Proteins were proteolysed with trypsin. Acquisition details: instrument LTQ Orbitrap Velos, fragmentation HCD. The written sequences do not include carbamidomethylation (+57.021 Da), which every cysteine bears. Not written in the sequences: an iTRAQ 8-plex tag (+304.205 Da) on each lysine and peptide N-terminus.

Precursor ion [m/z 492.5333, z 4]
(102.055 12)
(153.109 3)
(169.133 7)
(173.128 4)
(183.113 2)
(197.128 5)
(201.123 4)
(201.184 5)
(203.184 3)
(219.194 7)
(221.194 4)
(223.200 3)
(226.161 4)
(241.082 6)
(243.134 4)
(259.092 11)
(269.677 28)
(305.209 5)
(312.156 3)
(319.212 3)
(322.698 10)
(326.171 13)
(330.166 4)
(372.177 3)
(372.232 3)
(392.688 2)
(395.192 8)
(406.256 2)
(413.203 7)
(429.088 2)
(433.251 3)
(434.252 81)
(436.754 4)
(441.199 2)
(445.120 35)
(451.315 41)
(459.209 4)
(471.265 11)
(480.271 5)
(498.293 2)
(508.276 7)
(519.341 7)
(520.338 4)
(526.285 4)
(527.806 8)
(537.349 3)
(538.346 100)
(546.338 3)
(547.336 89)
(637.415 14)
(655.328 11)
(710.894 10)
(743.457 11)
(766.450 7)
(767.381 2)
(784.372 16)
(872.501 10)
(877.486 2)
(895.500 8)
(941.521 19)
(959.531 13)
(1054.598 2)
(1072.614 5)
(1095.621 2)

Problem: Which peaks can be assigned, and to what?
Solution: 451.315 = y1, 226.161 = y1++, 538.346 = y2, 269.677 = y2++, 637.415 = y3, 319.212 = y3++, 766.450 = y4, 895.500 = y5, 1095.621 = y7, 710.894 = y10++, 434.252 = b1, 547.336 = b2, 743.457 = b4, 872.501 = b5, 959.531 = b6, 1072.614 = b7, 520.338 = y2-H2O, 877.486 = y5-H2O, 941.521 = b6-H2O, 1054.598 = b7-H2O, 406.256 = a1, 519.341 = a2, 169.133 = PV-CO internal, 173.128 = SI-CO internal, 183.113 = SI-H2O internal, 197.128 = PV internal, 201.123 = SI internal, 241.082 = EE-H2O internal, 243.134 = IE internal, 259.092 = EE internal, 312.156 = ESI-H2O internal, 326.171 = PVE internal, 330.166 = ESI internal, 372.177 = IEE internal, 413.203 = PVES internal, 459.209 = ESIE internal, 526.285 = PVESI internal, 655.328 = PVESIE internal, 102.055 = imm E, 305.209 = cleaved tag

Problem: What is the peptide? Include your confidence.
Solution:
1. EIPVESIEEVSK, 99%

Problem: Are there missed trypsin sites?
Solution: Zero.

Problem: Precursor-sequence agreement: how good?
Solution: Error -2.2 ppm vs. calculated m/z 492.5344.

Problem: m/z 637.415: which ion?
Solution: m/z 637.415 is identified as y3, representing the last 3 residues (VSK), charge 1+.